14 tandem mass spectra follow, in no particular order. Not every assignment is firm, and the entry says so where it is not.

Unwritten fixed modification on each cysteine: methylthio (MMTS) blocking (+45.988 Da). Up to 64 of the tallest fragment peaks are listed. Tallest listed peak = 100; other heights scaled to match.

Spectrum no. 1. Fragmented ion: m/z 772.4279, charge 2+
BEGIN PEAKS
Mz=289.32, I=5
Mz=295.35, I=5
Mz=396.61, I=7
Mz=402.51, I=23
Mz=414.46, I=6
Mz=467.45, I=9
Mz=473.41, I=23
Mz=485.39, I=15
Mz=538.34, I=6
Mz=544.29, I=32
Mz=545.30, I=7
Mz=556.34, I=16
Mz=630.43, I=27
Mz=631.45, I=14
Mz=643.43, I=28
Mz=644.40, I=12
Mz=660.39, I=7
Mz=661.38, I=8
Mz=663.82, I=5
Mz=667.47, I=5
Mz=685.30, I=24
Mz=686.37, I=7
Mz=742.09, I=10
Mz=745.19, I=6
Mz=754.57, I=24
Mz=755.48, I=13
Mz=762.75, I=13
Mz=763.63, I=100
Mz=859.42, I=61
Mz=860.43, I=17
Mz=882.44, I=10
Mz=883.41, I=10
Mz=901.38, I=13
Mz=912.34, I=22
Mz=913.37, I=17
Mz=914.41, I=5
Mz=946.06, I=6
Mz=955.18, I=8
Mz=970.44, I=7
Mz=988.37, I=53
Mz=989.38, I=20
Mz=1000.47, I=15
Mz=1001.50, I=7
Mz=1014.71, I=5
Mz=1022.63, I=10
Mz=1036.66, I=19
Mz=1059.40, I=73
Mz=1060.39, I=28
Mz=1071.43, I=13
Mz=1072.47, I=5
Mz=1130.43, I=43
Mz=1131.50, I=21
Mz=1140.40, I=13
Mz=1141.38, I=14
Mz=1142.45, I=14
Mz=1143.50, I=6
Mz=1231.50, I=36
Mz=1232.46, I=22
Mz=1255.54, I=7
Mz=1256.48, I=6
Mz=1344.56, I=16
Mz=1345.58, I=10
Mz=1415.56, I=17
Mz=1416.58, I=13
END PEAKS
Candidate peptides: unidentified

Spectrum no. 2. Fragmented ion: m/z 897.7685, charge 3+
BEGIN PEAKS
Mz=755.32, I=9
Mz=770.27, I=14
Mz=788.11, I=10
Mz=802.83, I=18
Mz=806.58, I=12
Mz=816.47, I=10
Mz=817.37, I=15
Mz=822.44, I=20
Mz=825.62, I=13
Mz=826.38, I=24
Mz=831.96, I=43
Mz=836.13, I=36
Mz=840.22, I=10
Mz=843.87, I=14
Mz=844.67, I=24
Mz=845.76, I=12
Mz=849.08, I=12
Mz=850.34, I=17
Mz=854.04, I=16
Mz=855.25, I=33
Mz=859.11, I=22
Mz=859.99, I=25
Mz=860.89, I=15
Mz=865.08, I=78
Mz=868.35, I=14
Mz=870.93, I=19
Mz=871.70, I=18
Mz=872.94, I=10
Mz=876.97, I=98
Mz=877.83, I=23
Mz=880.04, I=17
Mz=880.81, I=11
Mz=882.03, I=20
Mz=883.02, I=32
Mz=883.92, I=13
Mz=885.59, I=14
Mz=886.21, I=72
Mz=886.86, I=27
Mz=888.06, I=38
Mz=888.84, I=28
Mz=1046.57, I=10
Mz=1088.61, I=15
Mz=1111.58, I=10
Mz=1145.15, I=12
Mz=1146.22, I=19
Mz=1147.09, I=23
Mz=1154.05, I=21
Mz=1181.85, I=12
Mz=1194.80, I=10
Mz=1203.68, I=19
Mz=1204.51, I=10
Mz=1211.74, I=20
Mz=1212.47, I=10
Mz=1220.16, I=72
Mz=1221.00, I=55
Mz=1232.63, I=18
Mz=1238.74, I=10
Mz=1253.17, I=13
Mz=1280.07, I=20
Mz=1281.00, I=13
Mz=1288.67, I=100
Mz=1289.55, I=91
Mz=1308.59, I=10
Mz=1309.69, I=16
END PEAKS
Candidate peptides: not identified

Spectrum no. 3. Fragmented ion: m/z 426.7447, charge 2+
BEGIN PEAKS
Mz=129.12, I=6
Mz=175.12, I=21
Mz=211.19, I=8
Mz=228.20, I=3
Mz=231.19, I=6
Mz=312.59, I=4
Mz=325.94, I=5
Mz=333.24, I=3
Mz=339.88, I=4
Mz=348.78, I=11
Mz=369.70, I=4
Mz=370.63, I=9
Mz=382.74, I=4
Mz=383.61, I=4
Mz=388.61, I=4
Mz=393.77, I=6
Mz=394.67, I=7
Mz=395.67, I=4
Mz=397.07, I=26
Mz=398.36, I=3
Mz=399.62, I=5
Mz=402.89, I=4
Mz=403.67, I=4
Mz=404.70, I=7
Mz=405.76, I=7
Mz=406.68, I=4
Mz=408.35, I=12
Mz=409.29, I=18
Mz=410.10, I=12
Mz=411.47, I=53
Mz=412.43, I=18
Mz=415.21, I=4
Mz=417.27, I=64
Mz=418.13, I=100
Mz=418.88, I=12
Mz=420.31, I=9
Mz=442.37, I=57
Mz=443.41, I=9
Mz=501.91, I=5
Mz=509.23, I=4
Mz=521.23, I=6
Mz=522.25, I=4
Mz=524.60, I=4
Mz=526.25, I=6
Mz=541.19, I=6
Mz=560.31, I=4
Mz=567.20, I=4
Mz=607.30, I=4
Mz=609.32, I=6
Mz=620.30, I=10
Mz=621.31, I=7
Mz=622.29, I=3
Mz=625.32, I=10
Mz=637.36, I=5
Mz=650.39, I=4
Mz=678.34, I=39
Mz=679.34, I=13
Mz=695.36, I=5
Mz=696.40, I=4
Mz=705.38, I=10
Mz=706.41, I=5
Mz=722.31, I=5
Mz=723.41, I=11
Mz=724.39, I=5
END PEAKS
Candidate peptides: {"ARVDVHR": "80%", "none of these": "20%"}
Identified fragments:
y1	175.12
b2-NH3	211.19
b2	228.20
precursor-H2O(2+)	418.13
b4	442.37
b4 M+1	443.41
y4-NH3	509.23
y4	526.25
y5-H2O	607.30
y5	625.32
a6	650.39
b6	678.34
b6 M+1	679.34

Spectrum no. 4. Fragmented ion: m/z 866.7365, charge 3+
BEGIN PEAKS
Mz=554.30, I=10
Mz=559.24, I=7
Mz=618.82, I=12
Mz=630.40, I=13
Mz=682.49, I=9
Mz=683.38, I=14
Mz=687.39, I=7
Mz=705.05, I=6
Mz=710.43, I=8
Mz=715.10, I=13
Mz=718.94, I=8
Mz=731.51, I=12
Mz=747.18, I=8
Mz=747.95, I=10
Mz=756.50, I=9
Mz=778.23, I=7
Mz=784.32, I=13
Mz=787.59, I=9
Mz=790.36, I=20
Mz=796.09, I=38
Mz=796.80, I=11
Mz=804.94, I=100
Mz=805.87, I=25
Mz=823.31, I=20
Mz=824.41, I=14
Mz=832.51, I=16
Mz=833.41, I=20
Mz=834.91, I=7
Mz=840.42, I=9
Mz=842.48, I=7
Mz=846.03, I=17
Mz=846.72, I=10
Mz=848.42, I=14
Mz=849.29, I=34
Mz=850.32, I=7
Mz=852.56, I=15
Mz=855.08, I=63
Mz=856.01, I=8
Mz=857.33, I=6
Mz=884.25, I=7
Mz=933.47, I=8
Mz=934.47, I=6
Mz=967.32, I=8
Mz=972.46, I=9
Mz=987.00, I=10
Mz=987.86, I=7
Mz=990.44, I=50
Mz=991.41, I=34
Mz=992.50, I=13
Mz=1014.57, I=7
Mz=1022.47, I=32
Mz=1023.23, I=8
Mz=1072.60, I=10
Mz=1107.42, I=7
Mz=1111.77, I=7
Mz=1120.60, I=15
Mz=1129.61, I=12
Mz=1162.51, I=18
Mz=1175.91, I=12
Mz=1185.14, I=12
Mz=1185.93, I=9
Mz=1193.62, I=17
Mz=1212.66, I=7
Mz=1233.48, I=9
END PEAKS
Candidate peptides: none found

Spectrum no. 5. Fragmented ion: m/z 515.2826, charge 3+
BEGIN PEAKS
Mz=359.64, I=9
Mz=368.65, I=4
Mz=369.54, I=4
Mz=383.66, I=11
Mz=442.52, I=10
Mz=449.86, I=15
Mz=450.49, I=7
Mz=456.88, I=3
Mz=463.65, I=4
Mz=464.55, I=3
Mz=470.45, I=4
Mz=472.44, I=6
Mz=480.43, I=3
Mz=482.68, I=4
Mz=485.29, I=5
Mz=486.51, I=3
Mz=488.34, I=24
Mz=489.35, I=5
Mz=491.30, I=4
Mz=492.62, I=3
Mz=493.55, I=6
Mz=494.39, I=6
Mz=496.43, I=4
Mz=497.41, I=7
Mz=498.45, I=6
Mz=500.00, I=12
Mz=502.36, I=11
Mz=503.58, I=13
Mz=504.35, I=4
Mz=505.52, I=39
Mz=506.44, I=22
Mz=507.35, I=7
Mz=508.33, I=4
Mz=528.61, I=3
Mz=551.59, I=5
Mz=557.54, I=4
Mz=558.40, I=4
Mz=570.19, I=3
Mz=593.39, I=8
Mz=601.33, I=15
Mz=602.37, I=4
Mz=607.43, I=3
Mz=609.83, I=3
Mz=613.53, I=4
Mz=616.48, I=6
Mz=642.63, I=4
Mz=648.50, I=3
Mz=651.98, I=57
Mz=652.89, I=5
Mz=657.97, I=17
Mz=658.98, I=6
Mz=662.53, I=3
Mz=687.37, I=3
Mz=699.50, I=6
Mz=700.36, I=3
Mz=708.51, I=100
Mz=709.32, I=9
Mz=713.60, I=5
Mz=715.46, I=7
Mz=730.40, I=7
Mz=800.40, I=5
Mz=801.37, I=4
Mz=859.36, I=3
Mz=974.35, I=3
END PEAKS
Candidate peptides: not identified

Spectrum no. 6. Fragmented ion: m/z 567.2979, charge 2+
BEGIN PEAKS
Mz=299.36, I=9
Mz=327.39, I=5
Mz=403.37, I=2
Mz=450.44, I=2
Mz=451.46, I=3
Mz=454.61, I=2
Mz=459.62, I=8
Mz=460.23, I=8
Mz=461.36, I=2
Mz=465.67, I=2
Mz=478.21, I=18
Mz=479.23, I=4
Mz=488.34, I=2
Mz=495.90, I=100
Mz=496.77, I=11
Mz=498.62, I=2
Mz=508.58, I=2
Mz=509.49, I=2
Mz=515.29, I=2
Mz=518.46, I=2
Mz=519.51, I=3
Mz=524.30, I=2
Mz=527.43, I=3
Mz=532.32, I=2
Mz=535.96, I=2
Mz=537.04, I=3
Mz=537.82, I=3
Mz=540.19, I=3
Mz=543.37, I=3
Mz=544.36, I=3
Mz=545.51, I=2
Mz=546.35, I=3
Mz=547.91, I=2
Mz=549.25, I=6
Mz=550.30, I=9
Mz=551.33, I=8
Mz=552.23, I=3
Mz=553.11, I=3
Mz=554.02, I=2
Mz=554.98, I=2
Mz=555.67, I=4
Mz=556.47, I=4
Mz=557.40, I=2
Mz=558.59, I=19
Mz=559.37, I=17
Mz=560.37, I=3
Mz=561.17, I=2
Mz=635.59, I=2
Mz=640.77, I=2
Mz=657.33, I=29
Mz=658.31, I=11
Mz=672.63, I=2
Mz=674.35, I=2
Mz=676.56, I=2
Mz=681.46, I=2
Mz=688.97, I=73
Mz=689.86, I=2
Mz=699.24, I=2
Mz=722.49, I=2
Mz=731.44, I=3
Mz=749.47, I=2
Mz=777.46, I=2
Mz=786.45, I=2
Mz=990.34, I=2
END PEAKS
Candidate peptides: unknown

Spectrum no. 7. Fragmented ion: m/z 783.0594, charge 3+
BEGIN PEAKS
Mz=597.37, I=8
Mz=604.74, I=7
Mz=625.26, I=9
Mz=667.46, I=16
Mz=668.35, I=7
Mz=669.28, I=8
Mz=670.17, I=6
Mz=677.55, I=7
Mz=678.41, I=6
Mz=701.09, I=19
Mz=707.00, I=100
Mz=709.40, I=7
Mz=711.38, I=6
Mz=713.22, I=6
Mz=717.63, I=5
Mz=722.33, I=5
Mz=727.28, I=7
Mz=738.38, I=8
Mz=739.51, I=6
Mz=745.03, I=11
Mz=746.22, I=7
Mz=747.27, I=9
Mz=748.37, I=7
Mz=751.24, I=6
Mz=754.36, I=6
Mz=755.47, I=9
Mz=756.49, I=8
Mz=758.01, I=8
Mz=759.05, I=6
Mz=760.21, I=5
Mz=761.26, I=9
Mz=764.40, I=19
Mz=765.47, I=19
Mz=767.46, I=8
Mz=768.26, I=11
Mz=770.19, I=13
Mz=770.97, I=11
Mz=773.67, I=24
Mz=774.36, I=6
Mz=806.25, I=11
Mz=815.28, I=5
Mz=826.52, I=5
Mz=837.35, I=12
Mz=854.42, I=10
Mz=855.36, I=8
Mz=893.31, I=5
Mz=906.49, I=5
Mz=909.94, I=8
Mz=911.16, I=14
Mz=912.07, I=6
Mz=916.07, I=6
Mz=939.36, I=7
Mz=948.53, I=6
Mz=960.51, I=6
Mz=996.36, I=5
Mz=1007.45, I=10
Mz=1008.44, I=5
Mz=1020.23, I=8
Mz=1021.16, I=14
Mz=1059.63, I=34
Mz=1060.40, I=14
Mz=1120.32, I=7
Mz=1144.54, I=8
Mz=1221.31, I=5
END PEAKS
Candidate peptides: no peptide assigned

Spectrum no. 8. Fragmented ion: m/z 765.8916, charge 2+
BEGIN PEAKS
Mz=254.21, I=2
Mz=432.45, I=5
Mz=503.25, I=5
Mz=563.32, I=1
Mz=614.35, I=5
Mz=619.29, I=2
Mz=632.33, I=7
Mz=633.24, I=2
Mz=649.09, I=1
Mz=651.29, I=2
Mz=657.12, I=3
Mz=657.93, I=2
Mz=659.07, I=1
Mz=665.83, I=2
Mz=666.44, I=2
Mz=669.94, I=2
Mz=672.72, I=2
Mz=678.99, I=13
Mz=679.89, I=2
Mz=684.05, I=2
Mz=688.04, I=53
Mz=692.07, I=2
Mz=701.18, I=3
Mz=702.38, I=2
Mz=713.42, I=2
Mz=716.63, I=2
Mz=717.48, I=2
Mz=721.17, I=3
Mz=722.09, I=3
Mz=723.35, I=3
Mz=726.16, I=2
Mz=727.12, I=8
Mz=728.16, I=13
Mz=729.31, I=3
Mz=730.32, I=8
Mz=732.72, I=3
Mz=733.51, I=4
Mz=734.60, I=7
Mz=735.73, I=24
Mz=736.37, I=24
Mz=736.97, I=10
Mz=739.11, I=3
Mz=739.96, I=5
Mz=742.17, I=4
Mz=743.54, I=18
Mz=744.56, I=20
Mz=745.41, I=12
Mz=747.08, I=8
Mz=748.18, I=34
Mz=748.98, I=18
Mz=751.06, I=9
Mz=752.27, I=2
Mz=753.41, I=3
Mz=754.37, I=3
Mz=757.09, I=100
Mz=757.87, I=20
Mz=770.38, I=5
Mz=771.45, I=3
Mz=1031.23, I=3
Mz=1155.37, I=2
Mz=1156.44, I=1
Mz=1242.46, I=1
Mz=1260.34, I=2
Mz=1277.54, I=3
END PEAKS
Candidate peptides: no reliable match

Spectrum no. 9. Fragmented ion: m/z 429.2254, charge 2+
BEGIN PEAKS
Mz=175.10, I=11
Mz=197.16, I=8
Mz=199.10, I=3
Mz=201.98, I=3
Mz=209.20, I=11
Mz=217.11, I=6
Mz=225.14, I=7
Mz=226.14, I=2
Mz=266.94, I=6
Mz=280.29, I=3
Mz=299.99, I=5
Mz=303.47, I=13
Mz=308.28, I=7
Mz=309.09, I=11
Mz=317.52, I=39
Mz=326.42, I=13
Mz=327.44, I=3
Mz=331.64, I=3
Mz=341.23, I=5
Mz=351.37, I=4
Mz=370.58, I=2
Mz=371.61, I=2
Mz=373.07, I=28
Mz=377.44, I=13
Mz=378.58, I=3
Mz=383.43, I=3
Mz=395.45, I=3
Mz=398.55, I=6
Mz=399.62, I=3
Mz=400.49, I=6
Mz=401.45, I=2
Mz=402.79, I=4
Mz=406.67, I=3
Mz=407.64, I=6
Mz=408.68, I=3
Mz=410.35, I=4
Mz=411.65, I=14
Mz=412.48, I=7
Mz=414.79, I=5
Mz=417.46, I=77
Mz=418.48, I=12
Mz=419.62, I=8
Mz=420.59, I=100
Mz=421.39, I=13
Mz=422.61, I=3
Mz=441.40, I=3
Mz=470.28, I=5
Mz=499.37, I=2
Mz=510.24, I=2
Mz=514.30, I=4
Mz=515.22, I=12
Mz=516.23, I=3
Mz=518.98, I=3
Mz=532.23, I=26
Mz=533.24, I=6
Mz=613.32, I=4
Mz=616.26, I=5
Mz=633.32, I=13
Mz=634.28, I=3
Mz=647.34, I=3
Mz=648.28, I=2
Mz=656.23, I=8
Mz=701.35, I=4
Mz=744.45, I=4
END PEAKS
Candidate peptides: {"(-17.03)-QLTDNKR": "70%", "none of these": "30%"}
Identified fragments:
y1	175.10
a2	197.16
b2	225.14
y2	303.47
b3-NH3	309.09
y5(2+)	317.52
b3	326.42
y3	417.46
y3 M+1	418.48
precursor-H2O(2+)	420.59
y4-H2O	514.30
y4-NH3	515.22
y4-NH3 M+1	516.23
y4	532.23
y4 M+1	533.24
y5	633.32
y5 M+1	634.28

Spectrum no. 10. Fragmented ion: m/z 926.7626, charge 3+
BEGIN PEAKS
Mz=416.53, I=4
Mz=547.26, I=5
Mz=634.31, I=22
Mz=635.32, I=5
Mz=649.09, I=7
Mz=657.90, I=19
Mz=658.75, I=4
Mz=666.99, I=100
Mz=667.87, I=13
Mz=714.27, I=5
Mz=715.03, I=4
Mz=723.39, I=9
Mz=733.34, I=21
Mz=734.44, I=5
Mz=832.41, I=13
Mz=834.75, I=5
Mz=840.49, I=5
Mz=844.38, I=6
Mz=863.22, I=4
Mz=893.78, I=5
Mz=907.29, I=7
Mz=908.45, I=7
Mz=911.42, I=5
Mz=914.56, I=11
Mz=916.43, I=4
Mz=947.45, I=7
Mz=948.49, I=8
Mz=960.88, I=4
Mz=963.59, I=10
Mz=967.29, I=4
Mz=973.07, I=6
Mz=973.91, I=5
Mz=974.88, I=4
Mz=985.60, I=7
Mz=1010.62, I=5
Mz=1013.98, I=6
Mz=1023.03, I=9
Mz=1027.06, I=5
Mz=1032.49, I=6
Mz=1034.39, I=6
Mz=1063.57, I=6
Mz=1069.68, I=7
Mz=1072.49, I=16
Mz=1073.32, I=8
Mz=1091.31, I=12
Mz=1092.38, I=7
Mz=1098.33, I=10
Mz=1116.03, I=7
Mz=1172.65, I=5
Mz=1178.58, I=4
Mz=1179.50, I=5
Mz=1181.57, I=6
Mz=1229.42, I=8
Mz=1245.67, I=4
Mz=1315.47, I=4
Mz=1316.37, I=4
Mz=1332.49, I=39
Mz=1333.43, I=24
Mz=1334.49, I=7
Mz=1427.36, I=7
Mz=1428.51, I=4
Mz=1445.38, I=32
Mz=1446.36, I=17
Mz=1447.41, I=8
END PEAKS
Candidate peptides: not identified

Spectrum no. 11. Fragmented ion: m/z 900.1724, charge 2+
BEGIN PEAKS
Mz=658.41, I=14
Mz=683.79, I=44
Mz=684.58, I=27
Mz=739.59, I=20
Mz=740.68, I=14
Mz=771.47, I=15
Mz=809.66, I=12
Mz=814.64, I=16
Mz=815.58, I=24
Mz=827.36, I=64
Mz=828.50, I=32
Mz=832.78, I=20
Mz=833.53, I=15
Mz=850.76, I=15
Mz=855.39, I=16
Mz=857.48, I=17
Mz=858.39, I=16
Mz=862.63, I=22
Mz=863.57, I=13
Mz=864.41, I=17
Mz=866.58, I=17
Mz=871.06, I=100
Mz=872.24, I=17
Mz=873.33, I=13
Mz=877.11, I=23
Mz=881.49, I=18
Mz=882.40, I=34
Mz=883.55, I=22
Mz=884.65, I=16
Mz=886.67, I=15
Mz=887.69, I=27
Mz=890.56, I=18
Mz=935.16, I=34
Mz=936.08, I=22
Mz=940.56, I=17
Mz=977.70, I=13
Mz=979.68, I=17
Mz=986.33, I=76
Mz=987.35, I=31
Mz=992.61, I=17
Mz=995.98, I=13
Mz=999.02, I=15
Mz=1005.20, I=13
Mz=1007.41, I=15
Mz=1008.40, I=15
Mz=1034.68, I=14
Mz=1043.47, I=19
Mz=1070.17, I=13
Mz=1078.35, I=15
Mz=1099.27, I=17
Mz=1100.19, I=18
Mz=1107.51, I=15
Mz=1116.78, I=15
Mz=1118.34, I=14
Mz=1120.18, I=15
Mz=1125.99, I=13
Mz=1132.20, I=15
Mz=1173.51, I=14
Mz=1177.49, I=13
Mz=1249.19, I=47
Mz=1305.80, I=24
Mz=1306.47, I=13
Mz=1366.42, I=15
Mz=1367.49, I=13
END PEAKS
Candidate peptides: no reliable match

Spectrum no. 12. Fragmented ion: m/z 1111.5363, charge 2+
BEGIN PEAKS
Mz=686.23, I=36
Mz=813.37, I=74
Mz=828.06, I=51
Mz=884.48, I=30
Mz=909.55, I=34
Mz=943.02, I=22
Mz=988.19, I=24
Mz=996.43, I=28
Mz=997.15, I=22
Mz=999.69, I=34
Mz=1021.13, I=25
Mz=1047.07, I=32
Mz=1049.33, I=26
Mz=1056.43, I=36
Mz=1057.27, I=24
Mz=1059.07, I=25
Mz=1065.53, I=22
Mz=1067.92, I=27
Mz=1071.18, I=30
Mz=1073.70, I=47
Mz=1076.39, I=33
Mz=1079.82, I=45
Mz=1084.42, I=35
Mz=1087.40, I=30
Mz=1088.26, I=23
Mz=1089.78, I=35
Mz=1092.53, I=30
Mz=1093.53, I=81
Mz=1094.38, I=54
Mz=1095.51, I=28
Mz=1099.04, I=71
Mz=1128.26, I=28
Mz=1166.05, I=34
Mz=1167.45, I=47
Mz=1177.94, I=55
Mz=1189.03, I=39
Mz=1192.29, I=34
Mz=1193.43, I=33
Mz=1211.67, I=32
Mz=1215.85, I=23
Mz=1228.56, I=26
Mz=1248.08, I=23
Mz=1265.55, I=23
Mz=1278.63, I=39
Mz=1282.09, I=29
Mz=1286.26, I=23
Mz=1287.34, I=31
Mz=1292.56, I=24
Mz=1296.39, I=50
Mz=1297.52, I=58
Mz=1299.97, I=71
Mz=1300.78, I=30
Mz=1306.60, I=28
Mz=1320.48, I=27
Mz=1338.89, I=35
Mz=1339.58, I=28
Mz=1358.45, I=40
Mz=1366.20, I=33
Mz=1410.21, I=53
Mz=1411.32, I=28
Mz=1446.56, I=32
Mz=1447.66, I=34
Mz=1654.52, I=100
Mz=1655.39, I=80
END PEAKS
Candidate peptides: unassigned

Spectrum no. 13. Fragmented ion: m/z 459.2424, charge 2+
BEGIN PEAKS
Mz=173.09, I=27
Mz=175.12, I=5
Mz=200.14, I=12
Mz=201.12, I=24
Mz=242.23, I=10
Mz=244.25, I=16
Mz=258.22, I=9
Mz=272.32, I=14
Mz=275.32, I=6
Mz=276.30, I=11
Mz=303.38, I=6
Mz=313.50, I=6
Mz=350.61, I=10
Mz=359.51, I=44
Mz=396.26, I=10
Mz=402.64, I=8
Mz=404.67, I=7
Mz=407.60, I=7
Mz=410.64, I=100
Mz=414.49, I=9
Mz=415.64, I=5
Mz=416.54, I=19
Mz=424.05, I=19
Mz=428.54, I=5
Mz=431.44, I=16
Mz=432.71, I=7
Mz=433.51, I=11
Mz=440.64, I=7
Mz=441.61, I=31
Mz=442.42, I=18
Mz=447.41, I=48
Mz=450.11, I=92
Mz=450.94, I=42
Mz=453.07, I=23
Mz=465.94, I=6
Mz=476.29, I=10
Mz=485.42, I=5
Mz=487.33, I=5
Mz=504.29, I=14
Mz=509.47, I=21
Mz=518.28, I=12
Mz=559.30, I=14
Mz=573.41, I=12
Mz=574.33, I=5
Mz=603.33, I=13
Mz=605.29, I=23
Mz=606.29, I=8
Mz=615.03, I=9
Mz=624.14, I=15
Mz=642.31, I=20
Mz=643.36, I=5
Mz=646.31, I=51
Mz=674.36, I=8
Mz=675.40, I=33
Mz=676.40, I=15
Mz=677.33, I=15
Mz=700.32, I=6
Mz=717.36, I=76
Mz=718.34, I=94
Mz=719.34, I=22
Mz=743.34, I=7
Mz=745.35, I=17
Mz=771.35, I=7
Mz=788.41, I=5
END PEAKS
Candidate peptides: {"SLASQQQR": "95%"}
Identified fragments:
a2	173.09
y1	175.12
b2	201.12
a3	244.25
y6(2+)	359.51
precursor-H2O(2+)	450.11
b5	487.33
y4	559.30
y5	646.31
y6-NH3	700.32
y6	717.36
b7	743.34

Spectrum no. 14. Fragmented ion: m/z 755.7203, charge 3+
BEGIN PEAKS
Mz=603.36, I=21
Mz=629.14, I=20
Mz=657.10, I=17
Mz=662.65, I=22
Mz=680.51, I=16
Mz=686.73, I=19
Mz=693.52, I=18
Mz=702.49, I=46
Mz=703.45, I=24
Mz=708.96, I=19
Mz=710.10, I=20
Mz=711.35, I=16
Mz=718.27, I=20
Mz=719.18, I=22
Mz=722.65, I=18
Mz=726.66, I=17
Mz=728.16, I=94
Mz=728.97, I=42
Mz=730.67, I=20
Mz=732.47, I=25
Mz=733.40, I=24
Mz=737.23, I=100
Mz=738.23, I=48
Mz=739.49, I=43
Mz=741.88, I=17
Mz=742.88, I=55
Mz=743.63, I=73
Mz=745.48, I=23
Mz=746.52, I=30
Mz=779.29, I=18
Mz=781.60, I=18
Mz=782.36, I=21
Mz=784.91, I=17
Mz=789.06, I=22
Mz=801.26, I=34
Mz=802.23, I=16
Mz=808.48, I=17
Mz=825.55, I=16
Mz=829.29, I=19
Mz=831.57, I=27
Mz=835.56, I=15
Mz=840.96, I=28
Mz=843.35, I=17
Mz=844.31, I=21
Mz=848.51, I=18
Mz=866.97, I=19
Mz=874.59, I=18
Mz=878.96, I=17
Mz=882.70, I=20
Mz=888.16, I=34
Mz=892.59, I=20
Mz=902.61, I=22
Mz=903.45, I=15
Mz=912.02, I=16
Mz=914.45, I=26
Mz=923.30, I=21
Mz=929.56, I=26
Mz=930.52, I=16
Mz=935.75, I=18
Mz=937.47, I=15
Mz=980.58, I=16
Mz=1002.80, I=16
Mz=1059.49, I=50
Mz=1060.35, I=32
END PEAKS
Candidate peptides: no peptide assigned

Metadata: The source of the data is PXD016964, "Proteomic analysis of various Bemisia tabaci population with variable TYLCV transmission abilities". The sample comes from Bemisia tabaci. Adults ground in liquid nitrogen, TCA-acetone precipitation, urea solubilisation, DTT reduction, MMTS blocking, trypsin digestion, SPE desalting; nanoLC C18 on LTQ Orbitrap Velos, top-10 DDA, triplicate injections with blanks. The sample: material: whole adult insects; medium: cotton seedlings. The digest was prepared with trypsin. Instrument: LTQ Orbitrap Velos. Low-resolution MS/MS; allow 0.5 m/z on fragment masses.